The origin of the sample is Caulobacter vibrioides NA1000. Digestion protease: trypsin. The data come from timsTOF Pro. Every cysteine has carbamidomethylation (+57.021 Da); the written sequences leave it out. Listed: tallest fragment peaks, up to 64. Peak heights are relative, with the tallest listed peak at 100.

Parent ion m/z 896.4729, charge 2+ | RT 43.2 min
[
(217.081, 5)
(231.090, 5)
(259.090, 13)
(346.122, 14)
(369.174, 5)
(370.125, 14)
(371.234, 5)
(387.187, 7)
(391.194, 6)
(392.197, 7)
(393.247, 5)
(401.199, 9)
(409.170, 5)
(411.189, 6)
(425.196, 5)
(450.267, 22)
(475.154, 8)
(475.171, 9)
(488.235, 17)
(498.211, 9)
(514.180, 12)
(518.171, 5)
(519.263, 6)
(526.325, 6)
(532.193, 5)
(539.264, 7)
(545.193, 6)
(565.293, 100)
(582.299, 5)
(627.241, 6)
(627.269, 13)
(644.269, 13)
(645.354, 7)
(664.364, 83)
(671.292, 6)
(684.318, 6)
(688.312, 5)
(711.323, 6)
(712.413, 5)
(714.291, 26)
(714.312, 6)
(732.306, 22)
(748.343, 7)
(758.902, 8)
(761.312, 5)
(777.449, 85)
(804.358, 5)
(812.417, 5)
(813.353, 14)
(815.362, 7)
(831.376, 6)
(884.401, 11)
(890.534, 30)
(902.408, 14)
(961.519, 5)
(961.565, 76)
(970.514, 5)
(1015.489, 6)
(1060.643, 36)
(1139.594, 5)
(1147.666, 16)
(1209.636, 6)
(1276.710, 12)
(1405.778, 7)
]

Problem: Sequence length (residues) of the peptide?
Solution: Number of residues: 17.

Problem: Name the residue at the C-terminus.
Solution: Lysine (K)

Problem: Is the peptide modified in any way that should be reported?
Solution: Yes. Modification entry: deamidation on N13.

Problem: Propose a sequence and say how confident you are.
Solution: GLSEEESVALLVN[+0.9840]GFVK (0.99)

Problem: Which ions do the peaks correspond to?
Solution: 217.081 int SE; 259.090 int EE; 346.122 int SEE; 369.174 b4-H2O; 387.187 b4; 393.247 y3; 450.267 y4; 498.211 b5-H2O; 565.293 y5; 627.269 b6-H2O; 664.364 y6; 714.291 b7-H2O; 732.306 b7; 758.902 y14-H2O++; 777.449 y7; 813.353 b8-H2O; 831.376 b8; 884.401 b9-H2O; 890.534 y8; 902.408 b9; 961.565 y9; 1015.489 b10; 1060.643 y10; 1147.666 y11; 1209.636 b12-H2O; 1276.710 y12

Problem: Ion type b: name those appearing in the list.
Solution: b4, b7, b8, b9 and b10.

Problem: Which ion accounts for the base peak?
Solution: Identity of m/z 565.293: y5 - the last 5 residues (NGFVK), charge 1+.

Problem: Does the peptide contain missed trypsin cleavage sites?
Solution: Count: 0.